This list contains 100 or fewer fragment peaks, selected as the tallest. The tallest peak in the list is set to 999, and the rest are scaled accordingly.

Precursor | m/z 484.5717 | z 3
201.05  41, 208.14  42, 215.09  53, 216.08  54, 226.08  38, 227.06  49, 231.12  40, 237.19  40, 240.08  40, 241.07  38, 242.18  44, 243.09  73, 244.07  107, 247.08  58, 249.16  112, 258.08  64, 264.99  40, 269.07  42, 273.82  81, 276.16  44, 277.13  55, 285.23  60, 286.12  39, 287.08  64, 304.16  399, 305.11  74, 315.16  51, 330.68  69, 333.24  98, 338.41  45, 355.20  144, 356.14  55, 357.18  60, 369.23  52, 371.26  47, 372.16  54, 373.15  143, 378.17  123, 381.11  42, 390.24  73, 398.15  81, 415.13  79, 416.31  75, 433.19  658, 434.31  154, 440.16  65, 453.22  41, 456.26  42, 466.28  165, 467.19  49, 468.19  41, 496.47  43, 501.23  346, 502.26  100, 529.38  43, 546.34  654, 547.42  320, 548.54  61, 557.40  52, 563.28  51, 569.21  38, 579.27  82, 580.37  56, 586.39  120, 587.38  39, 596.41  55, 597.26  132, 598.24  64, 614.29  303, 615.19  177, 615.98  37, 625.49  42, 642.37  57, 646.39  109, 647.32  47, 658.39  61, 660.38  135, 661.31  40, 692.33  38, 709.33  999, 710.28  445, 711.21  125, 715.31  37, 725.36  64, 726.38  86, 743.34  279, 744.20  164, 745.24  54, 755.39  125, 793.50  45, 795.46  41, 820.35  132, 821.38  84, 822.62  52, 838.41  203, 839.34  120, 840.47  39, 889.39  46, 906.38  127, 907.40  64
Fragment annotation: 304.16 is y2 | 433.19 is y3 | 546.34 is y4 | 273.82 is y4^2 | 709.33 is y5 | 838.41 is y6 | 258.08 is b2 | 373.15 is b3 | 501.23 is b4 | 614.29 is b5 | 743.34 is b6 | 906.38 is b7 | 415.13 is y3-H2O | 820.35 is y6-H2O | 240.08 is b2-H2O | 355.20 is y5^2 or b3-H2O | 434.31 is y3 13C | 502.26 is b4 13C | 547.42 is y4 13C | 710.28 is y5 13C | 744.20 is b6 13C | 821.38 is y6-H2O 13C | 839.34 is y6 13C | 907.40 is b7 13C
Proposed sequence: KEDQLEYLEER - near certain
PTMs: none | Molecular formula: C62H98N16O24 | Calculated monoisotopic mass: 1450.6940 Da | Precursor mass error: -0.5 ppm | Bond coverage: 8 of 10 | Termini: one end was not made by the enzyme | Order not shown by the fragments: K1-E2, E10-R11

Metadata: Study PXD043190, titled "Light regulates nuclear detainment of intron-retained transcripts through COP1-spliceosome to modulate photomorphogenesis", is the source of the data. Derived from Arabidopsis thaliana. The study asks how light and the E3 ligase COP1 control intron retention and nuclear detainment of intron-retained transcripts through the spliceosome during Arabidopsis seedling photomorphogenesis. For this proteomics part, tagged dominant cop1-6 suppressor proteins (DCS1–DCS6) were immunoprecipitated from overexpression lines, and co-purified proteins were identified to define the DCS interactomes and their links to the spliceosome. Recorded for this sample: genotype: DCS5 overexpression (YFP tag); treatment: immunoprecipitation bait DCS5 (YFP tag). Protein cleavage by trypsin. Measured on Orbitrap Fusion (HCD). The fragment scans are low resolution (about ±0.5 m/z).